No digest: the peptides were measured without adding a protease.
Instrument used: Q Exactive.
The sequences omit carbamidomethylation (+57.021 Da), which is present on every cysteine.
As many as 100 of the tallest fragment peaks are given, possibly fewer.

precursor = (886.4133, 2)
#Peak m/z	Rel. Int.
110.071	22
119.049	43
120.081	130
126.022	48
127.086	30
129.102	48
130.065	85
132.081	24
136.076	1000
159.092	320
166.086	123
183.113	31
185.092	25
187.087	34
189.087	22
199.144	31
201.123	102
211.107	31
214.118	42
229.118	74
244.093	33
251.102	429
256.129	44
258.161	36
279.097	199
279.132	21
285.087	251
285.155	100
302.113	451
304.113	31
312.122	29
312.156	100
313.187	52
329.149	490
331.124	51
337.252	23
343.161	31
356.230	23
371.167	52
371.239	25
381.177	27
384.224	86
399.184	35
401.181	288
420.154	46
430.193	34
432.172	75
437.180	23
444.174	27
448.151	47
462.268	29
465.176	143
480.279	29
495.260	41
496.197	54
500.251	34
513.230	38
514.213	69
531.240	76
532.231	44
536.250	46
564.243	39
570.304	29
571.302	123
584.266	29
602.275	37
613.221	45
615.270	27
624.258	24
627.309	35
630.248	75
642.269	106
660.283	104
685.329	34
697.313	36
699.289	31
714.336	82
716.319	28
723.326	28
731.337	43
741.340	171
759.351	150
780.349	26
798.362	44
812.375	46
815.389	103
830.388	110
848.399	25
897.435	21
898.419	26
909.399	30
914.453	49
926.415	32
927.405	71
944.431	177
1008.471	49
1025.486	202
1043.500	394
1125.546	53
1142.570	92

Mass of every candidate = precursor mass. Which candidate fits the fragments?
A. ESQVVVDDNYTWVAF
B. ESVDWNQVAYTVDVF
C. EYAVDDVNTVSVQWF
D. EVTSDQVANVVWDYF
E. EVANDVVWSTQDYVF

Candidate D, EVTSDQVANVVWDYF. Matched b and y fragment ions: 1 for A, 1 for B, 1 for C, 10 for D and 2 for E.

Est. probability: 0.99
Interpreted peaks: 120.081 = F immonium, 136.076 = Y immonium, 159.092 = W immonium, 166.086 = y1, 189.087 = internal TS, 199.144 = internal VV, 201.123 = a2, 211.107 = b2-H2O, 214.118 = internal NV, 229.118 = b2, 244.093 = internal DQ, 251.102 = internal DY-CO, 279.097 = internal DY, 285.155 = internal VAN, 302.113 = internal WD, 304.113 = internal TSD, 312.156 = b3-H2O, 313.187 = internal NVV, 329.149 = y2, 331.124 = internal SDQ, 343.161 = internal DQV, 384.224 = internal VANV, 399.184 = b4-H2O, 401.181 = internal VWD, 430.193 = internal SDQV, 432.172 = internal TSDQ, 444.174 = y3, 465.176 = internal WDY, 500.251 = internal VVWD, 514.213 = b5-H2O, 564.243 = internal VWDY, 642.269 = b6-H2O, 660.283 = b6, 741.340 = b7-H2O, 759.351 = b7, 812.375 = b8-H2O, 830.388 = b8, 926.415 = b9-H2O, 927.405 = b9-NH3, 944.431 = b9, 1025.486 = b10-H2O, 1043.500 = b10, 1125.546 = b11-NH3, 1142.570 = b11